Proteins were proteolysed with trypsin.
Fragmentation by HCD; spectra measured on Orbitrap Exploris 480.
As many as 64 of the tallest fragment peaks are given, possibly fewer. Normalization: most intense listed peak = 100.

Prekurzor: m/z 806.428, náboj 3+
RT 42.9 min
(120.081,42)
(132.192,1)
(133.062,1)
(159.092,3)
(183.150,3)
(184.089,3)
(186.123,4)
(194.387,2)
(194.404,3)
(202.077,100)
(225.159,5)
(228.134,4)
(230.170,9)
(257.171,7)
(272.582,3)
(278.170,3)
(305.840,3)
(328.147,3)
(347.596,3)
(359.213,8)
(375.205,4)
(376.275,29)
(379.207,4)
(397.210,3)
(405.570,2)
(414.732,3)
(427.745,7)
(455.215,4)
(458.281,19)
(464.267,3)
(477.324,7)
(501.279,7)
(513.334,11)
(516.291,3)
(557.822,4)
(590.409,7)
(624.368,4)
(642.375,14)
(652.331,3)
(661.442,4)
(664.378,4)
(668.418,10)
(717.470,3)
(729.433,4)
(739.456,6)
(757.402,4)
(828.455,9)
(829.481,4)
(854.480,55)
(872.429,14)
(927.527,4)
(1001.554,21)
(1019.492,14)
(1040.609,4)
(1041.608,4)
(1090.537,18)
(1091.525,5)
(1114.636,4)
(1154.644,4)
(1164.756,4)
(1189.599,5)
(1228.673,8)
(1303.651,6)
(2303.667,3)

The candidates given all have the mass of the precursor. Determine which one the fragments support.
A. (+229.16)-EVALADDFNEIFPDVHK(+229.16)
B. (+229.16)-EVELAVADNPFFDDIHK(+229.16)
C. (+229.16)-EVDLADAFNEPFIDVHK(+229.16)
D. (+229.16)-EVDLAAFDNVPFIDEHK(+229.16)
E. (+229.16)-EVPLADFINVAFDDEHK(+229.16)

(+229.16)-EVPLADFINVAFDDEHK(+229.16), candidate E. How many b and y ions does each candidate match? 6 for A, 5 for B, 5 for C, 10 for D and 20 for E.

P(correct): 99%
Assignments: 376.275 -> y1 | 513.334 -> y2 | 257.171 -> y2^2 | 642.375 -> y3 | 757.402 -> y4 | 379.207 -> y4^2 | 872.429 -> y5 | 1019.492 -> y6 | 1090.537 -> y7 | 1189.599 -> y8 | 1303.651 -> y9 | 652.331 -> y9^2 | 359.213 -> b1 | 458.281 -> b2 | 668.418 -> b4 | 739.456 -> b5 | 854.480 -> b6 | 1001.554 -> b7 | 1114.636 -> b8 | 1228.673 -> b9 | 624.368 -> y3-H2O | 228.134 -> internal IN | 375.205 -> internal FIN | 397.210 -> internal PLAD | 120.081 -> Imm-F | 230.170 -> tag ion